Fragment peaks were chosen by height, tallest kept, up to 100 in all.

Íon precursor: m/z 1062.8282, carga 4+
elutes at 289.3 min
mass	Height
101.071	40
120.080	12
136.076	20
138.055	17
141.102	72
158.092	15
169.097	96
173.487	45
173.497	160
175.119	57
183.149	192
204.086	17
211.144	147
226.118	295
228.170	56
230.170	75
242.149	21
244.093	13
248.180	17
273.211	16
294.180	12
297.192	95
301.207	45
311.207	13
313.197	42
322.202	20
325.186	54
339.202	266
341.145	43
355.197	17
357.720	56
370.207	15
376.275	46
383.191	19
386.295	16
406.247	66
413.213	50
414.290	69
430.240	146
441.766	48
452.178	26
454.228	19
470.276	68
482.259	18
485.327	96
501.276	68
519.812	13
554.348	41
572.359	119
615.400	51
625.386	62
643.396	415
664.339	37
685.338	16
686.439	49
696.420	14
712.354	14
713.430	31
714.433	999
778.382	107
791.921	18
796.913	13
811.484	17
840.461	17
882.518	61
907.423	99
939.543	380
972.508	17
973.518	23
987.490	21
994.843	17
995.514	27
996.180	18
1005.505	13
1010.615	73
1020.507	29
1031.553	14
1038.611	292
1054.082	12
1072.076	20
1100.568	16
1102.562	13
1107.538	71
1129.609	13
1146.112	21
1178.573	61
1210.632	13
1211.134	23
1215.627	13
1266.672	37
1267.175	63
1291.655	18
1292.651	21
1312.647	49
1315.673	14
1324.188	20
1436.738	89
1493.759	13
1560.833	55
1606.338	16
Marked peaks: [(101.07, "imm. Q"), (120.08, "imm. F"), (136.08, "imm. Y"), (141.10, "internal AP-CO"), (158.09, "y1-NH3"), (169.10, "internal AP"), (175.12, "y1"), (183.15, "internal PL-CO"), (211.14, "internal PL"), (226.12, "internal QP"), (230.17, "tag ion"), (242.15, "internal LQ"), (244.09, "internal QD"), (273.21, "a1"), (301.21, "b1"), (325.19, "internal PAGV"), (339.20, "internal PLQ"), (341.15, "internal PQD"), (383.19, "internal LPN(+0.98)G"), (386.30, "a2"), (413.21, "y4-NH3"), (414.29, "b2"), (430.24, "y4"), (454.23, "internal PQDL"), (482.26, "internal PN(+0.98)GLV"), (485.33, "b3"), (501.28, "y5"), (554.35, "b4-H2O"), (572.36, "b4"), (615.40, "a5"), (625.39, "b5-H2O"), (643.40, "b5"), (664.34, "y6"), (686.44, "a6"), (696.42, "b6-H2O"), (714.43, "b6"), (778.38, "y7"), (811.48, "b7"), (882.52, "b8"), (907.42, "y8"), (939.54, "b9"), (1010.62, "a10"), (1020.51, "y9"), (1038.61, "b10"), (1072.08, "y20(2+)"), (1107.54, "y10"), (1178.57, "y11"), (1266.67, "y23(2+)"), (1267.18, "y23(2+) isotope"), (1291.66, "y12"), (1292.65, "y12 isotope"), (1315.67, "y24-NH3(2+)"), (1324.19, "y24(2+)"), (1436.74, "y26(2+)"), (1560.83, "y15")]
Matches:
#1 (+229.16)-ALASAAPAGVPLQPQDLEFTRLPN(+0.98)GLVIASLENYAPASR | 95%
PTMs: a TMT 6/10/11-plex tag on the N-terminus and deamidation on N24
Formula: C188[13C]4H308N49[15N]O58
Share of listed intensity explained: 80%
Bond coverage: 25 of 38
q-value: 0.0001
Precursor neutral mass: 4247.284 Da

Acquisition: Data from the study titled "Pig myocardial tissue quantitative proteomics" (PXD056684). The sample originates from Sus scrofa domesticus. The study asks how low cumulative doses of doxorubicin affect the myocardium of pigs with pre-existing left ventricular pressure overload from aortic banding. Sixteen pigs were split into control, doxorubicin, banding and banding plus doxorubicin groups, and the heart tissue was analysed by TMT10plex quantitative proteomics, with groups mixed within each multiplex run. Sample details: strain: Large White; material: myocardial tissue. Digested with trypsin. For these measurements the instrument was Orbitrap Fusion and fragmentation was done by HCD.